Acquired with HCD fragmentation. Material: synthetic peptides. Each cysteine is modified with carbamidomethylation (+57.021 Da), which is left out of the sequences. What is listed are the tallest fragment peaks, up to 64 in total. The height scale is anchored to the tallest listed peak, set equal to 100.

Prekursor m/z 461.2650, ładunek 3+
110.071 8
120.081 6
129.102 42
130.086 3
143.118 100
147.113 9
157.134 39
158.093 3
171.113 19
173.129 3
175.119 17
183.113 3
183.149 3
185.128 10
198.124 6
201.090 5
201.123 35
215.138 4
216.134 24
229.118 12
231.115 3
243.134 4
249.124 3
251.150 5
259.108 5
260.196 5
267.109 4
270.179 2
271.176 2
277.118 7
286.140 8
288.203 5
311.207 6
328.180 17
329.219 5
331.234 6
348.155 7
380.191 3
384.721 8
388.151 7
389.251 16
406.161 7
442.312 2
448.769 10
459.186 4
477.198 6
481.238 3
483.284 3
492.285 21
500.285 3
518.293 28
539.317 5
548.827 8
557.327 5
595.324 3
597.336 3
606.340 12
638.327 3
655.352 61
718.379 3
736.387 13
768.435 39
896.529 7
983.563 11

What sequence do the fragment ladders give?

The 3+ precursor ion, m/z 461.2650, has neutral mass 1380.773 Da.

y ions, from the C-terminus, starting at water plus a proton (19.018):
y1 175.119: +156.101 = R
y2 288.203: +113.084 = L/I
y3 389.251: +101.048 = T
y4 518.293: +129.042 = E
y5 655.352: +137.059 = H
y6 768.435: +113.083 = L/I
y7 896.529: +128.094 = K
y8 983.563: +87.034 = S
Spacing between the final y ion and MH+: 398.22 = residues left unassigned

Start at 1.007 (a proton) and follow the b series from the N-terminus:
b2 171.113: +170.106 = possibly A + V, or G + L/I
b3 286.140: +115.027 = D

b 286.140 plus y 983.563 differs from the neutral mass plus two protons by 113.08 = L/I

Together the steps give [170.106 Da]DLSKLHETLR, with each open stretch written as its mass. L stands for leucine or isoleucine, which have the same mass.

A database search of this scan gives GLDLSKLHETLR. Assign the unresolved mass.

170.106 = GL (calculated 170.106)
Its calculated mass is 1380.773 Da, and the precursor gives 1380.773.

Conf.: 0.99
Marked peaks: 110.071 = imm. H; 143.118 = a2+; 158.093 = y1-NH3+; 171.113 = b2+; 173.129 = internal LS-CO; 175.119 = y1+; 183.113 = internal LS-H2O; 198.124 = internal SK-H2O; 201.123 = internal LS; 215.138 = internal TL; 216.134 = internal SK; 229.118 = internal LD; 251.150 = internal LH; 267.109 = internal HE; 271.176 = y2-NH3+; 286.140 = b3+; 288.203 = y2+; 311.207 = internal LSK-H2O; 328.180 = y5++; 329.219 = internal LSK; 380.191 = internal LHE; 384.721 = y6++; 389.251 = y3+; 448.769 = y7++; 481.238 = internal LHET; 483.284 = y8-H2O++; 492.285 = y8++; 500.285 = y4-H2O+; 518.293 = y4+; 548.827 = y9++; 606.340 = y10++; 638.327 = y5-NH3+; 655.352 = y5+; 768.435 = y6+; 896.529 = y7+; 983.563 = y8+